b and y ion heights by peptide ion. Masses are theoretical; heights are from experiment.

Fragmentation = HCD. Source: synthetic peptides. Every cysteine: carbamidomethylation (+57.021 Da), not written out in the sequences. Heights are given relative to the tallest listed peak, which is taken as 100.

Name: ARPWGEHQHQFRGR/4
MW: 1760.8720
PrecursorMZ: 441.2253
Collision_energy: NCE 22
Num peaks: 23
228.146 12 b2
310.167 2 y7+++
332.188 5 y5++
349.174 7 b6++
355.853 95 y8+++
398.867 5 y9+++
400.717 69 y6++
417.704 45 b7++
417.875 10 y10+++
464.747 100 y7++
479.901 2 y11+++
481.733 33 b8++
510.920 5 b12+++
511.278 10 b4
512.252 57 y12+++
533.276 57 y8++
550.263 5 b9++
564.286 5 y13+++
568.299 14 b5
597.797 7 y9++
626.308 17 y10++
697.342 40 b6
834.401 5 b7

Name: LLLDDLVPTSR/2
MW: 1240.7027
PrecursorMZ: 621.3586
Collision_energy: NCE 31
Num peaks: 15
175.119 5 y1
227.175 63 b2
262.151 2 y2
340.259 4 b3
363.199 2 y3
455.286 4 b4
460.251 100 y4
559.320 36 y5
570.313 8 b5
672.404 30 y6
683.397 3 b6
787.431 37 y7
902.458 73 y8
1015.542 88 y9
1128.626 7 y10

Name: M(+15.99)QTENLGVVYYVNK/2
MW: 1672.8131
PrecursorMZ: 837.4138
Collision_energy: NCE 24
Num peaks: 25
147.113 8 y1
261.156 45 y2
276.101 68 b2
360.224 37 y3
377.149 21 b3
506.192 15 b4
523.287 48 y4
620.234 13 b5
686.351 65 y5
733.319 32 b6
763.896 3 y13++
785.419 58 y6
790.340 6 b7
884.488 11 y7
889.408 13 b8
941.509 100 y8
988.477 15 b9
1054.593 24 y9
1151.540 8 b10
1168.636 35 y10
1297.679 32 y11
1314.604 5 b11
1398.726 61 y12
1413.672 6 b12
1526.785 2 y13

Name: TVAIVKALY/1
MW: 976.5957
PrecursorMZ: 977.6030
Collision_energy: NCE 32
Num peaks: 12
182.081 2 y1
201.123 24 b2
272.160 100 b3
295.165 4 y2
385.245 58 b4
484.313 14 b5
494.297 21 y4
593.366 5 y5
612.408 4 b6
683.445 46 b7
706.450 1 y6
796.529 11 b8

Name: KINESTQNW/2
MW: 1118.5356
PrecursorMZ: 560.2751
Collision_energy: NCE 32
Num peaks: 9
205.097 100 y1
242.186 11 b2
319.140 50 y2
356.229 32 b3
485.272 29 b4
572.304 26 b5
673.352 40 b6
801.410 53 b7
915.453 58 b8

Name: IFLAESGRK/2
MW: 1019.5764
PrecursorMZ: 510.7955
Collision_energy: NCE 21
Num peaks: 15
147.113 4 y1
261.160 88 b2
324.177 1 y6++
360.235 7 y3
374.244 27 b3
380.719 69 y7++
445.281 6 b4
447.267 21 y4
454.253 46 y8++
574.324 5 b5
576.310 39 y5
647.347 75 y6
760.431 100 y7
874.478 4 b8
907.500 12 y8

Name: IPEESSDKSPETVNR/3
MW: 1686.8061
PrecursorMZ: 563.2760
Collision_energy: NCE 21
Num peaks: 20
211.144 10 b2
340.187 3 b3
358.190 58 y6++
401.706 35 y7++
465.754 6 y8++
469.229 6 b4
487.227 23 b9++
489.278 10 y4
566.783 6 y10++
600.275 6 b11++
610.299 19 y11++
618.321 3 y5
674.821 16 y12++
715.373 23 y6
739.342 64 y13++
758.320 10 b7
787.868 100 y14++
802.405 6 y7
886.415 19 b8
973.447 13 b9